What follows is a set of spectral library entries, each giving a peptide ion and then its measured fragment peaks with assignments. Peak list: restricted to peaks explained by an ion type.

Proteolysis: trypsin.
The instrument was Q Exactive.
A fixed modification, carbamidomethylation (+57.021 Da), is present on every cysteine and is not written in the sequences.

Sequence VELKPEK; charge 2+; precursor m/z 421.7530
-----
102.06 = 122 "Imm-E"
129.10 = 926 "y1-H2O"
130.09 = 500 "y1-NH3"
147.11 = 566 "y1"
199.11 = 46 "int PE-CO"
201.12 = 432 "a2"
227.10 = 199 "int PE"
229.12 = 195 "b2"
242.19 = 89 "int LK"
276.16 = 25 "y2"
355.20 = 128 "y3-H2O"
373.21 = 1000 "y3"
483.29 = 38 "y4-H2O"
501.30 = 143 "y4"
614.38 = 146 "y5"
725.42 = 304 "y6-H2O"
743.43 = 139 "y6"
-----
Chance of being right: 99%

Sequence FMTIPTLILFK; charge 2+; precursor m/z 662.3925
-----
120.08 = 1000 "Imm-F"
181.10 = 97 "int PT-H2O"
199.11 = 111 "int PT"
251.12 = 958 "a2"
279.12 = 395 "b2"
294.18 = 476 "y2"
312.19 = 372 "int TIP"
362.15 = 223 "b3-H2O"
380.17 = 167 "b3"
407.27 = 217 "y3"
425.28 = 408 "int IPTL"
831.53 = 530 "y7"
-----
Chance of being right: 99%

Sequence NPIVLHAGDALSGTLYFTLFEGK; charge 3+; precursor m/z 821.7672
-----
204.13 = 221 "y2"
212.10 = 55 "b2"
315.17 = 124 "y3-H2O"
325.19 = 250 "b3"
333.18 = 61 "y3"
344.20 = 69 "int FTL-H2O"
362.21 = 58 "int FTL"
424.25 = 118 "b4"
480.25 = 304 "y4"
494.76 = 83 "b10 2+"
593.32 = 145 "y5"
614.33 = 69 "b13-H2O 2+"
665.35 = 81 "b14-NH3 2+"
694.38 = 340 "y6"
841.44 = 612 "y7"
917.48 = 130 "b9"
988.52 = 701 "b10"
1004.52 = 1000 "y8"
1101.60 = 314 "b11"
1328.69 = 219 "b14-H2O"
-----
Chance of being right: 99%